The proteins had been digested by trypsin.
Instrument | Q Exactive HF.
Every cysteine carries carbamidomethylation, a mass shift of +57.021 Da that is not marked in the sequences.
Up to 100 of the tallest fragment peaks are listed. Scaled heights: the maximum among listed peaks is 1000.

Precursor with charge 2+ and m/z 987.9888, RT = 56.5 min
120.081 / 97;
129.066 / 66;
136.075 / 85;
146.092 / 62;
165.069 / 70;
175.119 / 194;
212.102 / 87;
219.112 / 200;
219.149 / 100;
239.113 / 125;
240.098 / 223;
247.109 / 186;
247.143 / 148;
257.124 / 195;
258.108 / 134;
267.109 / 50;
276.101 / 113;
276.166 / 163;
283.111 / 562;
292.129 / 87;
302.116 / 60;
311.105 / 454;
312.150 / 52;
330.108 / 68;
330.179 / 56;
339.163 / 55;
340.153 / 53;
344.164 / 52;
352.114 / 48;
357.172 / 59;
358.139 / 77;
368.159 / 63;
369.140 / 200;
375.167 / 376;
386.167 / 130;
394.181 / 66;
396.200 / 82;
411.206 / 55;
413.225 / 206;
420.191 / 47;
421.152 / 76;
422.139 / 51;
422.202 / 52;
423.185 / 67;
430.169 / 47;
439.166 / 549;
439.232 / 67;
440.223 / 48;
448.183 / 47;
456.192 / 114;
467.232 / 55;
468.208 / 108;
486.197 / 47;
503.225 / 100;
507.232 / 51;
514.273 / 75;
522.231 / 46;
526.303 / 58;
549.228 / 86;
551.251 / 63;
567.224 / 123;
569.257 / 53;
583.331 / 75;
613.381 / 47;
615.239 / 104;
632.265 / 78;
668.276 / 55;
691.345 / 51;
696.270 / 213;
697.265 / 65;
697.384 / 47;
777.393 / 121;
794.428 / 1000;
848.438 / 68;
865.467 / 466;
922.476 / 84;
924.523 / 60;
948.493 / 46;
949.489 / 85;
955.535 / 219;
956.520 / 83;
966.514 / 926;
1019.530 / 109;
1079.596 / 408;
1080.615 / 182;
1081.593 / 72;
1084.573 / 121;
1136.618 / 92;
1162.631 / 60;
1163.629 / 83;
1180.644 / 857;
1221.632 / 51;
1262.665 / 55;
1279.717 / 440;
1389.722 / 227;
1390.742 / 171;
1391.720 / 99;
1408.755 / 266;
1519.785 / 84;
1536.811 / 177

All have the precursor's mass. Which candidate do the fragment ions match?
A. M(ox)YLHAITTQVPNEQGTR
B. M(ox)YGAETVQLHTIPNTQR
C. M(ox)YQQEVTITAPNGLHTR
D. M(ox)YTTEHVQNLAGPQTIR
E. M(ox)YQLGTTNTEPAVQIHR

The peptide is M(ox)YQQEVTITAPNGLHTR (C). A count of matched b and y ions gives 3 for A, 6 for B, 16 for C, 2 for D and 4 for E.

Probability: 0.99
Peak identities: 136.075 [imm(Y)], 175.119 [y1+], 212.102 [int. PN], 239.113 [int. HT], 240.098 [int. QE-H2O], 247.109 [b2-CH4SO+], 257.124 [int. QQ], 258.108 [int. QE], 276.166 [y2+], 283.111 [a2+], 292.129 [int. YQ], 311.105 [b2+], 368.159 [int. QQE-H2O], 375.167 [b3-CH4SO+], 386.167 [int. QQE], 396.200 [y3-NH3+], 413.225 [y3+], 420.191 [int. YQQ], 421.152 [b3-H2O+], 422.139 [b3-NH3+], 439.166 [b3+], 503.225 [b4-CH4SO+], 549.228 [int. YQQE], 567.224 [b4+], 583.331 [y5+], 632.265 [b5-CH4SO+], 668.276 [a5+], 696.270 [b5+], 777.393 [y7-NH3+], 794.428 [y7+], 848.438 [y8-NH3+], 865.467 [y8+], 948.493 [y9-H2O+], 949.489 [y9-NH3+], 966.514 [y9+], 1079.596 [y10+], 1162.631 [y11-H2O+], 1163.629 [y11-NH3+], 1180.644 [y11+], 1279.717 [y12+], 1390.742 [y13-H2O+], 1391.720 [y13-NH3+], 1408.755 [y13+], 1519.785 [y14-NH3+], 1536.811 [y14+]